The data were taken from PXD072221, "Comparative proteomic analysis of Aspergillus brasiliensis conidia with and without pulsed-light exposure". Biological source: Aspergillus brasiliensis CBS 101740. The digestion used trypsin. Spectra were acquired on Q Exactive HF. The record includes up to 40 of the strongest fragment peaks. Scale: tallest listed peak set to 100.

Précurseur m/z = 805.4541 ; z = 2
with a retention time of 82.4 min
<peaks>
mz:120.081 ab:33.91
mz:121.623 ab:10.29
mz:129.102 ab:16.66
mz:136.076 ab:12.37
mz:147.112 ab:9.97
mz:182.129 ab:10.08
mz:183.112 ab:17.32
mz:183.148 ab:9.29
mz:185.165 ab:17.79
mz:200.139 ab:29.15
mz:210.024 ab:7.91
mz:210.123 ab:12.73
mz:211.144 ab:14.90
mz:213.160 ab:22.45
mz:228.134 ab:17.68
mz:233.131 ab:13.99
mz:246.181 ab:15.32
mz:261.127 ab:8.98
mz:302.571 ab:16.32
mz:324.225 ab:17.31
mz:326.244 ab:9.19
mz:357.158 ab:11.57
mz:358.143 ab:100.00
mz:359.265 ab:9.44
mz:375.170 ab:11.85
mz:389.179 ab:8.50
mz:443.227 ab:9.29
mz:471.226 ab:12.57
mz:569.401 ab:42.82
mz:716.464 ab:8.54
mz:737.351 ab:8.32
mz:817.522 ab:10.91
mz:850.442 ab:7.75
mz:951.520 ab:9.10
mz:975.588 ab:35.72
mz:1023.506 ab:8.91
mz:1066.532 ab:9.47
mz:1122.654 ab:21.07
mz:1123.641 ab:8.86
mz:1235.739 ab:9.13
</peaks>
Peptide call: QVM(ox)LFSATFPLIVK
Chance of being right: 99%
Mods: oxidation on M3 | Molecular formula: C77H124N16O19S | Precursor error: -0.8 ppm | Intensity explained: 78% | Cleavages seen: 10 of 13 | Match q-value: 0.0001 | Protein: RNA helicase (ASPBRDRAFT_112213, A0A1L9V395) | Order not shown by the fragments: Q1-V2, S6-A7, P10-L11
Peak assignments: b3-17 (358.143), y5 (569.401), y9 (975.588), imm F (120.081), a2 (200.139), int. IV (213.160), y10 (1122.654), int. IV-28 (185.165), b2 (228.134), int. PLI (324.225), y1-18 (129.102), y2 (246.181), int. PL (211.144), int. M(ox)L-28 (233.131), b2-18 (210.123), b4-17 (471.226), b3 (375.170), b3-18 (357.158), y7 (817.522), y1 (147.112), y3 (359.265), int. PL-28 (183.148), int. LIV (326.244), y11 (1235.739), int. M(ox)L (261.127), y6 (716.464)